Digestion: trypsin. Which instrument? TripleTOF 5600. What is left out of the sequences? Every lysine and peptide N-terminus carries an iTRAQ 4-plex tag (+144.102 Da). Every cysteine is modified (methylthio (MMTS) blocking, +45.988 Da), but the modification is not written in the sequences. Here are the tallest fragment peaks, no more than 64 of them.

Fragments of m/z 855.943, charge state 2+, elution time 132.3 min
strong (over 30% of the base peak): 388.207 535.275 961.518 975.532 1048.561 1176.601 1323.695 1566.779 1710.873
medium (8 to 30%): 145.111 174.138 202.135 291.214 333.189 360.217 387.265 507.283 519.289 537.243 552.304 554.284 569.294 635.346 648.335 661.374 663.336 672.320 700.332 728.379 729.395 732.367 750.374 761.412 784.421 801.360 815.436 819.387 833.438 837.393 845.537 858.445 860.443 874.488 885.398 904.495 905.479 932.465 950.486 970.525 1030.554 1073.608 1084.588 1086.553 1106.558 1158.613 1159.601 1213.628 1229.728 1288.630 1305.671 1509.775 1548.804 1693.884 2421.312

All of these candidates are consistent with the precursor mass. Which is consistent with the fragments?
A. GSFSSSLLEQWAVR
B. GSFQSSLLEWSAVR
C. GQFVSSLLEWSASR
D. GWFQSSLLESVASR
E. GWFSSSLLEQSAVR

Option D. The b and y ion matches total 2 for A, 2 for B, 5 for C, 17 for D and 6 for E.

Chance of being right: 99%
Assigned peaks: 333.19: y3 | 519.29: y5 | 648.34: y6 | 761.41: y7 | 874.49: y8 | 961.52: y9 | 1048.56: y10 | 1176.60: y11 | 1323.70: y12 | 1509.78: y13 | 202.14: b1 | 388.21: b2 | 535.28: b3 | 663.34: b4 | 750.37: b5 | 837.39: b6 | 950.49: b7 | 1030.55: y10-H2O | 1158.61: y11-H2O | 1159.60: y11-NH3 | 1305.67: y12-H2O | 732.37: b5-H2O | 819.39: b6-H2O | 932.47: b7-H2O | 174.14: a1 | 360.22: a2 | 507.28: a3 | 145.11: cleaved tag